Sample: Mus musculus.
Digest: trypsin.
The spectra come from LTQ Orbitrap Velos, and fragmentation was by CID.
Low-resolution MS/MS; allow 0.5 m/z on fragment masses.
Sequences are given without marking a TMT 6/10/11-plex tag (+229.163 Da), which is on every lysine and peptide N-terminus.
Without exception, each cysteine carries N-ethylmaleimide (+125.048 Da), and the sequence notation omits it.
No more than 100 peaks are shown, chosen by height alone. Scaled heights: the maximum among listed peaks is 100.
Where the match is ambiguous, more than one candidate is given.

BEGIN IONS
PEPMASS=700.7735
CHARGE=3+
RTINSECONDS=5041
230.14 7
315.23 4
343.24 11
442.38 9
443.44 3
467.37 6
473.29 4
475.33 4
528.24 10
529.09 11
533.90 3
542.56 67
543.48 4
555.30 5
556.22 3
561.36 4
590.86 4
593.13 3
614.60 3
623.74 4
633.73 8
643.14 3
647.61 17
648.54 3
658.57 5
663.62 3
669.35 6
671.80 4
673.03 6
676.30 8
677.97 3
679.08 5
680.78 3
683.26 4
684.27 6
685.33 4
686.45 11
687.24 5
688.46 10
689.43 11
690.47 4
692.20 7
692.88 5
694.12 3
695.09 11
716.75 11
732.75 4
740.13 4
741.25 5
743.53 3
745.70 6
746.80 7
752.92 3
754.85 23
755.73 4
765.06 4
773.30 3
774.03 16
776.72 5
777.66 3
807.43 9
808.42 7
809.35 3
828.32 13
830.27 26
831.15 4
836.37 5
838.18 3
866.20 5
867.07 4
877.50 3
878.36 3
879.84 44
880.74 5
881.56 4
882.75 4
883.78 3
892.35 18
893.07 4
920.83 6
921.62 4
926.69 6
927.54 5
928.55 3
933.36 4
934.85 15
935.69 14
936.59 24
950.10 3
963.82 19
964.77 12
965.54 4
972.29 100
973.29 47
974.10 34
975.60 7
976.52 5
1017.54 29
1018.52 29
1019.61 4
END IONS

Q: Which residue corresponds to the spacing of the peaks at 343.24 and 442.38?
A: Gap: 99.14 | Match: valine (V) | Residue mass: 99.07

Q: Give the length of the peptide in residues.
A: Residue count: 14.

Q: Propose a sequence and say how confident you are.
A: LVINGKPITIFQE(+14.02)R - 90%

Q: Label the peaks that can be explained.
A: b(6)^2 = 542.56, y(13)^2 = 879.84, y(8) = 1017.54, y(12)^2 = 830.27, b(10)^2 = 754.85, b(13)^2 = 963.82, b(12)^2 = 892.35, b(8)^2 = 647.61, b(11)^2 = 828.32, y(10)^2 = 716.75, precursor-H2O^3 = 695.09, b(1) = 343.24, y(6) = 807.43, b(2) = 442.38, b(2) 13C = 443.44